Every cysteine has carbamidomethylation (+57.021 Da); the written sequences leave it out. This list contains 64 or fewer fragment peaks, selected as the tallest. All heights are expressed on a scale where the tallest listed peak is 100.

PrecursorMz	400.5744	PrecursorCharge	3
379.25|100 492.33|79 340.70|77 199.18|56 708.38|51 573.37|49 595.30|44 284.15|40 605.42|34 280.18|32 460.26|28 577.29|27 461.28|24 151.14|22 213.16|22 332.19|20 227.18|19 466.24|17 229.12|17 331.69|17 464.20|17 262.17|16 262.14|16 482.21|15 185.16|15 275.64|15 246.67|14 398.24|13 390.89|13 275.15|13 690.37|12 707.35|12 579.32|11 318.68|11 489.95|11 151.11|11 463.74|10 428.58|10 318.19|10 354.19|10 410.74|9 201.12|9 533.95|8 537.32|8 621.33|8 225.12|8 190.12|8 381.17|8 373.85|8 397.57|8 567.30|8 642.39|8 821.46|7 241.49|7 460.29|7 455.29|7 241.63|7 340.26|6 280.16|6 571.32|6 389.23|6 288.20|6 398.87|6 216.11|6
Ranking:
1) GWHTILIVEK[Label:2H(4)]: very high
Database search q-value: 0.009
Stretches of unproven order: G1-H3
Marked peaks: 151.14 = y1+ | 185.16 = internal IV-CO | 199.18 = internal IL-CO | 201.12 = internal VE-CO | 213.16 = internal IV | 216.11 = a2+ | 227.18 = internal IL | 229.12 = internal VE | 246.67 = y4++ | 262.17 = y2-H2O+ | 280.18 = y2+ | 340.26 = internal ILI | 379.25 = y3+ | 381.17 = b3+ | 455.29 = internal LIVE | 464.20 = b4-H2O+ | 482.21 = b4+ | 492.33 = y4+ | 567.30 = a5+ | 577.29 = b5-H2O+ | 595.30 = b5+ | 605.42 = y5+ | 690.37 = b6-H2O+ | 708.38 = b6+ | 821.46 = b7+

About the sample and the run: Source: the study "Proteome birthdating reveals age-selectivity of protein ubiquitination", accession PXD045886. The sample was sourced from Homo sapiens. Recorded for this sample: treatment: vehicle (DMSO). Enzyme used for proteolysis: trypsin. The instrument in this experiment was Orbitrap Fusion Lumos; ions were fragmented by HCD.